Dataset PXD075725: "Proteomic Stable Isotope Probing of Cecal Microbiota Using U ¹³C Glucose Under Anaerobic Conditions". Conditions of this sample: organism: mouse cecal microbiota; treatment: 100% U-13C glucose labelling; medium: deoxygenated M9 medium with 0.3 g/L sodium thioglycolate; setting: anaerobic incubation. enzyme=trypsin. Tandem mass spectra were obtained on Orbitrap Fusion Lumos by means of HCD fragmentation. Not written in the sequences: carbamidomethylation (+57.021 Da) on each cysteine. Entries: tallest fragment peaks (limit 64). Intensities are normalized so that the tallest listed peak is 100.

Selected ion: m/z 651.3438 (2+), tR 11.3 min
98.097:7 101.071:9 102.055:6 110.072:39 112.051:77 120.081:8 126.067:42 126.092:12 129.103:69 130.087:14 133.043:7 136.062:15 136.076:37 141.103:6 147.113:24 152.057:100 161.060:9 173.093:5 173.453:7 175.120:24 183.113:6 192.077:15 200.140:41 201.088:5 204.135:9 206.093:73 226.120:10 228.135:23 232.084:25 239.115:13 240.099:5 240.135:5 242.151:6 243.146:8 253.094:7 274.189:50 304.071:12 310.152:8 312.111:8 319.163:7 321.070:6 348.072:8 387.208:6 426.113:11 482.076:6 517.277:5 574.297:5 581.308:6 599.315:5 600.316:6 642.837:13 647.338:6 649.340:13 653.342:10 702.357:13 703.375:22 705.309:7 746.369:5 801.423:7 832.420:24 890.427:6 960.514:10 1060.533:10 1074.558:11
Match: NLNKNDVTEVR 99%
Monoisotopic mass: 1300.6735 Da
Error: -0.4 ppm
Share of listed intensity explained: 19%
Cleavages seen: 5 of 10
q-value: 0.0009
Stretches of unproven order: N1-L2, N5-E9
Fragment matches:
98.097 7 n/a
101.071 9 n/a
102.055 6 imm(E)
110.072 39 n/a
112.051 77 n/a
120.081 8 n/a
126.067 42 n/a
126.092 12 n/a
129.103 69 n/a
130.087 14 n/a
133.043 7 n/a
136.062 15 n/a
136.076 37 n/a
141.103 6 n/a
147.113 24 n/a
152.057 100 n/a
161.060 9 n/a
173.093 5 n/a
173.453 7 n/a
175.120 24 y(1)+
183.113 6 n/a
192.077 15 n/a
200.140 41 a(2)+
201.088 5 n/a
204.135 9 n/a
206.093 73 n/a
226.120 10 n/a
228.135 23 b(2)+
232.084 25 n/a
239.115 13 n/a
240.099 5 n/a
240.135 5 n/a
242.151 6 n/a
243.146 8 n/a
253.094 7 n/a
274.189 50 y(2)+
304.071 12 n/a
310.152 8 n/a
312.111 8 n/a
319.163 7 n/a
321.070 6 n/a
348.072 8 n/a
387.208 6 n/a
426.113 11 n/a
482.076 6 n/a
517.277 5 n/a
574.297 5 n/a
581.308 6 n/a
599.315 5 n/a
600.316 6 n/a
642.837 13 parent-NH3++
647.338 6 n/a
649.340 13 n/a
653.342 10 n/a
702.357 13 n/a
703.375 22 n/a
705.309 7 n/a
746.369 5 n/a
801.423 7 n/a
832.420 24 y(7)+
890.427 6 n/a
960.514 10 y(8)+
1060.533 10 n/a
1074.558 11 y(9)+